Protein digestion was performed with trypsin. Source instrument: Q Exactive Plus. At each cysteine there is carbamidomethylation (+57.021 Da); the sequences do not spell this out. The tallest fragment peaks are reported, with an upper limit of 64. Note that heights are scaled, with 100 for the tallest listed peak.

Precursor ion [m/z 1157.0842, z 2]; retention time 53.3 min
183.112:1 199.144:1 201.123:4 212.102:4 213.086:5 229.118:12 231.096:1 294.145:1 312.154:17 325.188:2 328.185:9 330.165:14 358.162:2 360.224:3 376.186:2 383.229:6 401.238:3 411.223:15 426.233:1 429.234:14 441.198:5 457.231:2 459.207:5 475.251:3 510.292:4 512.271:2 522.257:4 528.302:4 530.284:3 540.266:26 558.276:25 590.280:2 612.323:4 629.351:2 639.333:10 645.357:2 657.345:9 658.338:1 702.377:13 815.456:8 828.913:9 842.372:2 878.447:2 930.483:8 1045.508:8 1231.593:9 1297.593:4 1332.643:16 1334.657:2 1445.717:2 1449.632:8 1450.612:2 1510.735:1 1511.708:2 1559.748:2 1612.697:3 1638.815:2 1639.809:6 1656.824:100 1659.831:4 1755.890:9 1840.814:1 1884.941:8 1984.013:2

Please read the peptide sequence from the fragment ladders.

The neutral mass is 2312.154 Da for the 2+ precursor at m/z 1157.0842.

y series, reading in from the C-terminus, initial value water plus a proton (19.018):
y? 360.224: +341.206 = a gap, left open
y? 475.251: +115.027 = D
y? 645.357: +170.106 = maybe A + V, or G + L/I; order not shown
y? 702.377: +57.020 = G
y? 815.456: +113.079 = L/I
y? 930.483: +115.027 = D
y? 1045.508: +115.025 = D
y? 1231.593: +186.085 = W
y? 1332.643: +101.050 = T
y? 1445.717: +113.074 = L/I
y? 1559.748: +114.031 = N
Between the last y ion and the whole peptide (MH+): 753.41 = a gap, left open

From the N-terminus, the b series, with one proton (1.007) as its origin:
b2 231.096: +230.089 = maybe E + T; order not shown
b3 330.165: +99.069 = V
b4 429.234: +99.069 = V
b5 558.276: +129.042 = E
b6 657.345: +99.069 = V

Between the cleavages of b 657.345 and y 1559.748, by the precursor mass: 97.08 = P

Together the steps give [gap 230.089]VVEVPNLTWDDLG[gap 170.106]D[gap 341.206], with each open stretch written as its mass. L is written for L/I.

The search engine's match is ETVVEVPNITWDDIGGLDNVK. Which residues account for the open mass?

230.089 Da is ET, whose residues add up to 230.090.
170.106 Da is GL, whose residues add up to 170.106.
341.206 Da is NVK, whose residues add up to 341.206.
Calculated mass 2312.154 Da; observed 2312.154 Da.

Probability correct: 99%
Peak assignments:
183.112	TV-H2O internal
199.144	VV internal
201.123	TV internal
212.102	PN internal
213.086	b2-H2O
229.118	VE internal
231.096	b2
312.154	b3-H2O
325.188	PNI internal
328.185	VVE internal
330.165	b3
360.224	y3
401.238	a4
411.223	b4-H2O
426.233	PNIT internal
429.234	b4
475.251	y4
530.284	a5
540.266	b5-H2O
558.276	b5
629.351	a6
639.333	b6-H2O
645.357	y6
657.345	b6
702.377	y7
815.456	y8
828.913	y15++
878.447	y16++
930.483	y9
1045.508	y10
1231.593	y11
1332.643	y12
1445.717	y13
1559.748	y14
1638.815	y15-H2O
1639.809	y15-NH3
1656.824	y15
1755.890	y16
1884.941	y17
1984.013	y18